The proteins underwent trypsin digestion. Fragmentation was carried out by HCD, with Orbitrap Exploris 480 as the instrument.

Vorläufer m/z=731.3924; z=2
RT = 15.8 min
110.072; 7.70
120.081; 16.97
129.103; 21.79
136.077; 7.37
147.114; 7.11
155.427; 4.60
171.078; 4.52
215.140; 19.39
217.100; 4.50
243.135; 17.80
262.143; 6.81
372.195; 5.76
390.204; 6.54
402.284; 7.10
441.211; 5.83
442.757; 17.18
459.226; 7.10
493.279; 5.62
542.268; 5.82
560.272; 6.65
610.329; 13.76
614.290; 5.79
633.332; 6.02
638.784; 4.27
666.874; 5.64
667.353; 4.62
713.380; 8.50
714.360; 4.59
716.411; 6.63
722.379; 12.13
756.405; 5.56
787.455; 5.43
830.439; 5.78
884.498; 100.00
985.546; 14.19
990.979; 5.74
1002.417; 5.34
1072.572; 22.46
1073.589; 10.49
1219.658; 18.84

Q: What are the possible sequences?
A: ELFSTPAGQEVRK 99%

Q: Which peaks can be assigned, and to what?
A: 120.081 = Imm-F, 129.103 = y1-H2O, 147.114 = y1, 215.140 = a2, 243.135 = b2, 372.195 = b3-H2O, 390.204 = b3, 402.284 = y3, 442.757 = y8^2, 459.226 = b4-H2O, 493.279 = y9^2, 560.272 = b5-H2O, 610.329 = y11^2, 666.874 = y12^2, 716.411 = y6, 722.379 = p-H2O^2, 787.455 = y7, 884.498 = y8, 985.546 = y9, 1072.572 = y10, 1219.658 = y11

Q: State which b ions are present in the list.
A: b2 and b3.

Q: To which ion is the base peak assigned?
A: You are looking at y8 at m/z 884.498, which corresponds to the last 8 residues (PAGQEVRK), charge 1+.

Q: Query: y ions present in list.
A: y1, y3, y6, y7, y8, y9, y10, y11 and y12.